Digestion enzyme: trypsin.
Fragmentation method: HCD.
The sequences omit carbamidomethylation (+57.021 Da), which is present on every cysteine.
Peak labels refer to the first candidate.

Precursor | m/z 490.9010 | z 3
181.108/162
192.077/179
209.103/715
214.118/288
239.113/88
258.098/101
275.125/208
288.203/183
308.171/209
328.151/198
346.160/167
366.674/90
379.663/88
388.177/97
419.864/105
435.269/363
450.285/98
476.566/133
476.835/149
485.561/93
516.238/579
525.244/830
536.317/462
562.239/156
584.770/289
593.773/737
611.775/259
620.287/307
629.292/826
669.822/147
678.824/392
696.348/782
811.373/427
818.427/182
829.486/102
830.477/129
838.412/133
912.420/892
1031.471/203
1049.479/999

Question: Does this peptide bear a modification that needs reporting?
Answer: Yes, modified as follows: carbamylation on the N-terminus.

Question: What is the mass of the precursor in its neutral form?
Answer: 1469.681 Da, where the mass equals 3 times (m/z − 1.00728).

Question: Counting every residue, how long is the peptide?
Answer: It contains 12 residues.

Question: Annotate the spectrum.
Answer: {"1049.479": "y8+", "912.420": "y7+", "525.244": "y8++", "629.292": "y10++", "696.348": "y5+", "593.773": "y9++", "209.103": "int. AH", "516.238": "y8-H2O++", "536.317": "y4+", "811.373": "y6+", "678.824": "y11++", "435.269": "y3+", "620.287": "y10-H2O++", "584.770": "y9-H2O++", "214.118": "b2+", "308.171": "int. VAH", "275.125": "int. HH", "1031.471": "y8-H2O+", "288.203": "y2+", "346.160": "int. AHH", "181.108": "int. AH-CO", "669.822": "y11-H2O++", "419.864": "y10+++", "388.177": "b7++", "239.113": "int. HT"}

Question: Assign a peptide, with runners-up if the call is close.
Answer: [Carbamyl]-AVAHHTDCTFIR 99%